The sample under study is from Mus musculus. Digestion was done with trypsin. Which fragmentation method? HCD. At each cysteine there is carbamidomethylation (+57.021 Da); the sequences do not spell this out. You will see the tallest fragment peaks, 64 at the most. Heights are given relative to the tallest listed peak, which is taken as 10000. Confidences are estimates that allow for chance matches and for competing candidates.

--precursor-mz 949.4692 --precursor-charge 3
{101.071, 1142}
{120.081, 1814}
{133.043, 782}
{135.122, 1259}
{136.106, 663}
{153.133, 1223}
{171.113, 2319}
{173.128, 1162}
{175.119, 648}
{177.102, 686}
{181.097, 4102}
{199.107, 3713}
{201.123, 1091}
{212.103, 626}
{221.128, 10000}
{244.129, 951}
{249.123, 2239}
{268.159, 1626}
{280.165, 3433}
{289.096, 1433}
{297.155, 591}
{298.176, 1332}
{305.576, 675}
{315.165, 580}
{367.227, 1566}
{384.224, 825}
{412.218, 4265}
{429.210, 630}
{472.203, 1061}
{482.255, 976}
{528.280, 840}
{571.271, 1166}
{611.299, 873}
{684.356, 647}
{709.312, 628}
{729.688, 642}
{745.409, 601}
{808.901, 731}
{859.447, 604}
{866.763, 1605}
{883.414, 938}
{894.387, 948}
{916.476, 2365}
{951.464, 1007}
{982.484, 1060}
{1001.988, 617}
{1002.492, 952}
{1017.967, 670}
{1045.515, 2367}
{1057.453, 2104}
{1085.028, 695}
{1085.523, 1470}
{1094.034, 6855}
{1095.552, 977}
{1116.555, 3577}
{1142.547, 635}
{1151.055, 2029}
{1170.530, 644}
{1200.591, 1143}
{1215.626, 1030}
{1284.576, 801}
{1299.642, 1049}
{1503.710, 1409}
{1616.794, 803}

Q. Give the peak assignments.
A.
  153.133 y1 +K(+6)
  268.159 y2 +D
  367.227 y3 +V
  482.255 y4 +D
  611.299 y5 +E
  745.409 y6 +K(+6)
  859.447 y7 +N
  916.476 y8 +G
  1045.515 y9 +E
  1116.555 y10 +A
  1215.626 y11 +V
  1616.794 y14 +ICQ
  808.901 y14^2
  951.464 y17^2 +GEV
  1001.988 y18^2 +T
  1094.034 y20^2 +PS
  1151.055 y21^2 +N
  1200.591 y22^2 +V
  1299.642 y24^2 +PT
  866.763 y24^3
  249.123 b2 +TF
  1002.492 b10
  1503.710 b14
  135.122 y1-18
  136.106 y1-17
  1085.028 y20-18^2
  1085.523 y20-17^2
  1142.547 y21-17^2
  429.210 b4-18
  528.280 b5-18
  221.128 a2
  171.113 int. VA
  173.128 int. TV-28
  181.097 int. PT-18
  199.107 int. PT
  201.123 int. TV
  212.103 int. NP
  280.165 int. PTV-18
  289.096 int. CQ
  297.155 int. TVN-18
  298.176 int. PTV
  315.165 int. TVN
  412.218 int. PTVN
  472.203 int. PSTGE
  571.271 int. PSTGEV
  101.071 Imm-Q
  120.081 Imm-F
  133.043 Imm-C(cam)

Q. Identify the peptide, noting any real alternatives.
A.
1. TFPTVNPSTGEVICQVAEGNK(+6)EDVDK(+6)	0.99